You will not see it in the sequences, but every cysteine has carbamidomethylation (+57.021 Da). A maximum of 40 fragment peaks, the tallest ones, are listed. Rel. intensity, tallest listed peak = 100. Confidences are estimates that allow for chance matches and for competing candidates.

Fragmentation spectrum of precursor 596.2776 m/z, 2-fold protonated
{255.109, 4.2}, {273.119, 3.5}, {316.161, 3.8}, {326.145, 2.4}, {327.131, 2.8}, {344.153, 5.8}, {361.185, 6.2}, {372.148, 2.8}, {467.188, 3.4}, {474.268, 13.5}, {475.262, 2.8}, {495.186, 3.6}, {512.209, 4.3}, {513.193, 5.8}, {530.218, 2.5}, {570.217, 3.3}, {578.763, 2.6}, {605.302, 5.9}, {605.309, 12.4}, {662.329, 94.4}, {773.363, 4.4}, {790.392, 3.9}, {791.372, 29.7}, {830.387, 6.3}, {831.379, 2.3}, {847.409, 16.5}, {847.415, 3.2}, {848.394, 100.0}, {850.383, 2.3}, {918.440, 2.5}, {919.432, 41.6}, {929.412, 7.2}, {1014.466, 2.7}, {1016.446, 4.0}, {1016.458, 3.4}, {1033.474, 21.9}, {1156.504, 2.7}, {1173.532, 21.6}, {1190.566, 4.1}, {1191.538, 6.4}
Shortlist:
- GTNAGQ(+0.98)GMLEGR - near certain, 98%
Molecular formula: C46H78N16O19S | Monoisotopic mass: 1190.5350 Da | Precursor error: +4.7 ppm | Matched intensity: 80% | Source protein: Fibrobacter succinogenes major paralogous domain-containing protein (D1632_03365, A0A3M7LE72) | Residues the ladder does not order: G1-T2, E10-R12
Annotation: 255.109: b3-H2O | 273.119: b3 | 316.161: a4 | 326.145: b4-H2O | 327.131: b4-NH3 | 344.153: b4 | 361.185: y3 | 474.268: y4 | 512.209: b6-H2O | 513.193: b6-NH3 | 530.218: b6 | 570.217: b7-NH3 | 605.309: y5 | 662.329: y6 | 773.363: y7-H2O | 791.372: y7 | 830.387: y8-H2O | 848.394: y8 | 919.432: y9 | 1016.446: y10-NH3 | 1033.474: y10 | 1191.538: parent

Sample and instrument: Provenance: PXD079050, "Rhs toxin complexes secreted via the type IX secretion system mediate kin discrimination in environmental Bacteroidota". Species: Chryseobacterium nematophagum. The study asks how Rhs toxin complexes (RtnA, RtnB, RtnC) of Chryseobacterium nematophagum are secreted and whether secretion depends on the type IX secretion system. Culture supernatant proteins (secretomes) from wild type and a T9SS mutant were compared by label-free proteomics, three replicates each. Digestion was done with trypsin. Recorded on timsTOF HT.